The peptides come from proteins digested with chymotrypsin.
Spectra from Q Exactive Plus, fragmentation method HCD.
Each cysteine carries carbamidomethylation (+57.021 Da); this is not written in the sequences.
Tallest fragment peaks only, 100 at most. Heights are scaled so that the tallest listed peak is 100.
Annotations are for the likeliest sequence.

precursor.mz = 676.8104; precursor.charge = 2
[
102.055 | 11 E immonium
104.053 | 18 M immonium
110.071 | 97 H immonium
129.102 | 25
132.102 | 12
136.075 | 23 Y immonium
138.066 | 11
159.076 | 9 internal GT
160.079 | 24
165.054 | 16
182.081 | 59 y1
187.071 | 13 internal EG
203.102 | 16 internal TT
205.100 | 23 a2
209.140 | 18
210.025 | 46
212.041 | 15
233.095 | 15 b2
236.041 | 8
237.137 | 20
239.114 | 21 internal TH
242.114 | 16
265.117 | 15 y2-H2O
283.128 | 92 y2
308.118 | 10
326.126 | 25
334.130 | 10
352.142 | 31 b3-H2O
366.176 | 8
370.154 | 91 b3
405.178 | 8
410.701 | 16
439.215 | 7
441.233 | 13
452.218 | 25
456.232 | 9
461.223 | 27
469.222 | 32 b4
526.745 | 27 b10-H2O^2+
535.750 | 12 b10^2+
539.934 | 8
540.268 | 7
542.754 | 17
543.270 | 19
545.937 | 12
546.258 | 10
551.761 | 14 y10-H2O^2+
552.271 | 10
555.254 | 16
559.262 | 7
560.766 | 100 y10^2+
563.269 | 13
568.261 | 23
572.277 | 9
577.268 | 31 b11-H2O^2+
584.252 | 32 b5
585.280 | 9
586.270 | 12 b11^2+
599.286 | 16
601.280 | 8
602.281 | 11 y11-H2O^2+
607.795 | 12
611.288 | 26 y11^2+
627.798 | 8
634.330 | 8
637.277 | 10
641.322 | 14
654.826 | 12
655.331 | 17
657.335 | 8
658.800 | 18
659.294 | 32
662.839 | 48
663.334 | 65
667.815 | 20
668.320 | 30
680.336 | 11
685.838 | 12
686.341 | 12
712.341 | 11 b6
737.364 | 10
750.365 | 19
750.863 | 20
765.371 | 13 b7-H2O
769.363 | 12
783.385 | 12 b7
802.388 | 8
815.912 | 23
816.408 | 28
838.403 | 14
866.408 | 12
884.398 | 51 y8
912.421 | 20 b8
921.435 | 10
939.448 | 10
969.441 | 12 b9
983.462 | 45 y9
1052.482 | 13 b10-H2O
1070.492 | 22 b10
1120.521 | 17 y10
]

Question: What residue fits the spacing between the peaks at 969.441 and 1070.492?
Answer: Observed difference: 101.051. Matching residue: threonine (T). Residue mass: 101.048.

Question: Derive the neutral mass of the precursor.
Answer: M = (m/z − 1.00728) × 2 = 1351.606 Da.

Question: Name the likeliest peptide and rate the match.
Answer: MTHVDKAEGTTY
Confidence: 0.99